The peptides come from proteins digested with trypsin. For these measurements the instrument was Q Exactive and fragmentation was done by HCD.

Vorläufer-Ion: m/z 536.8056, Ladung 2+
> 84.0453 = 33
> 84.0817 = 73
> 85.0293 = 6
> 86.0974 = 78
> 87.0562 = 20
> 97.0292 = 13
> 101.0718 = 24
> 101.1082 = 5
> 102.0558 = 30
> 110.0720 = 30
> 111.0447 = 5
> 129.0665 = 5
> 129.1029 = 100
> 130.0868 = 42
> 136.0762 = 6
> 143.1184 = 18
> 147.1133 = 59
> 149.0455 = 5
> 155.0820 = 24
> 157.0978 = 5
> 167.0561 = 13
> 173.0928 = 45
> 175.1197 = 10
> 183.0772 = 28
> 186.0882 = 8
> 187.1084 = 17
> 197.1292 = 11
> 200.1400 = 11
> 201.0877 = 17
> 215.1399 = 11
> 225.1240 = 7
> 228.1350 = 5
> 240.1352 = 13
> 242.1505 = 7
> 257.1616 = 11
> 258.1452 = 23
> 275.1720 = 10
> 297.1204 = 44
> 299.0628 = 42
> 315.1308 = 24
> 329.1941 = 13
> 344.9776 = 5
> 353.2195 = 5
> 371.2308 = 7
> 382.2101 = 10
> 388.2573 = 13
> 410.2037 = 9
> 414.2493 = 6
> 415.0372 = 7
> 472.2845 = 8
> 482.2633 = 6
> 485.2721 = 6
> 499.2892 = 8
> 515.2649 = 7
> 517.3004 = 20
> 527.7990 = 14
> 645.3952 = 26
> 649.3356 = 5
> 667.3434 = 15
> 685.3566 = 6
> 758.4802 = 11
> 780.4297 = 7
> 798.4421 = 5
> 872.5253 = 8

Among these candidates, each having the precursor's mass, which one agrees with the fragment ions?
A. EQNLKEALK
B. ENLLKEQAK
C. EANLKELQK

Which one? C, EANLKELQK.

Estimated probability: 0.99
Fragment matches: imm(E-H2O) (84.0453), imm(K-NH3) (84.0817), imm(L/I) (86.0974), imm(N) (87.0562), imm(Q) (101.0718), imm(K) (101.1082), a1 (102.0558), y1-H2O (129.1029), y1-NH3 (130.0868), y1 (147.1133), a2 (173.0928), b2-H2O (183.0772), internal-AN (186.0882), internal-NL-CO (200.1400), b2 (201.0877), internal-NL (228.1350), internal-LQ (242.1505), y2-H2O (257.1616), y2-NH3 (258.1452), y2 (275.1720), b3-H2O (297.1204), b3 (315.1308), y3-NH3 (371.2308), y3 (388.2573), b4-H2O (410.2037), y8++ (472.2845), internal-NLKE (485.2721), y4-H2O (499.2892), y4 (517.3004), prec-H2O++ (527.7990), y5 (645.3952), b6-H2O (667.3434), b6 (685.3566), y6 (758.4802), b7-H2O (780.4297), b7 (798.4421), y7 (872.5253)